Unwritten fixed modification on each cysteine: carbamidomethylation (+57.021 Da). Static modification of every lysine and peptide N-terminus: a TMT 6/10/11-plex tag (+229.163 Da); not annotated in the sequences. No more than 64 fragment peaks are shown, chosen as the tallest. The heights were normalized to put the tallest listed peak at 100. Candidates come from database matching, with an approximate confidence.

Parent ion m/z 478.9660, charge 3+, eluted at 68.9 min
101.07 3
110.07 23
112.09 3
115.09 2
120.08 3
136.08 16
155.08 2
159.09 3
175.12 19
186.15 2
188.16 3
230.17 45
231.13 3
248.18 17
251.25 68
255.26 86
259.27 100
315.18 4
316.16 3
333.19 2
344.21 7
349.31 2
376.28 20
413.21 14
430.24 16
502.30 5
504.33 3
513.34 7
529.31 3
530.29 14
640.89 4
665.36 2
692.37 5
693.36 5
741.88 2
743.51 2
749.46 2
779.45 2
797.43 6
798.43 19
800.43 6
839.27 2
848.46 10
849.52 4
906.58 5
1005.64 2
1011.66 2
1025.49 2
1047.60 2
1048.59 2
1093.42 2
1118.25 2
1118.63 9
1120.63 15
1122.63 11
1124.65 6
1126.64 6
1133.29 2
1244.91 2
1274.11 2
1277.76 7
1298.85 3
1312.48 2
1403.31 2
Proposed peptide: KGVYVPGTR - confident
Mods: only the fixed ones | Molecular formula: C60[13C]8H113N15[15N]2O16 | Calculated mass: 1433.8760 Da | Explained intensity: 23% | Source protein: RNA-binding protein Nova (MGAL_10B056144, A0A8B6DHI6) | Neutral mass: 1433.876 Da
Assigned peaks:
101.07 3 n/a
110.07 23 n/a
112.09 3 Imm-R-NH3
115.09 2 n/a
120.08 3 n/a
136.08 16 Imm-Y
155.08 2 n/a
159.09 3 n/a
175.12 19 y1
186.15 2 n/a
188.16 3 n/a
230.17 45 tag ion
231.13 3 n/a
248.18 17 n/a
251.25 68 n/a
255.26 86 n/a
259.27 100 n/a
315.18 4 y3-H2O
316.16 3 y3-NH3
333.19 2 y3
344.21 7 n/a
349.31 2 n/a
376.28 20 n/a
413.21 14 y4-NH3
430.24 16 y4
502.30 5 n/a
504.33 3 n/a
513.34 7 n/a
529.31 3 y5
530.29 14 n/a
640.89 4 n/a
665.36 2 n/a
692.37 5 y6
693.36 5 n/a
741.88 2 n/a
743.51 2 b3
749.46 2 n/a
779.45 2 n/a
797.43 6 n/a
798.43 19 n/a
800.43 6 n/a
839.27 2 n/a
848.46 10 y8
849.52 4 n/a
906.58 5 b4
1005.64 2 b5
1011.66 2 n/a
1025.49 2 n/a
1047.60 2 n/a
1048.59 2 n/a
1093.42 2 n/a
1118.25 2 n/a
1118.63 9 n/a
1120.63 15 n/a
1122.63 11 n/a
1124.65 6 n/a
1126.64 6 n/a
1133.29 2 n/a
1244.91 2 n/a
1274.11 2 n/a
1277.76 7 n/a
1298.85 3 n/a
1312.48 2 n/a
1403.31 2 n/a

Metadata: The sample is from Mytilus galloprovincialis. Enzymatic digestion was performed using trypsin. Instrument used: LTQ Orbitrap Elite.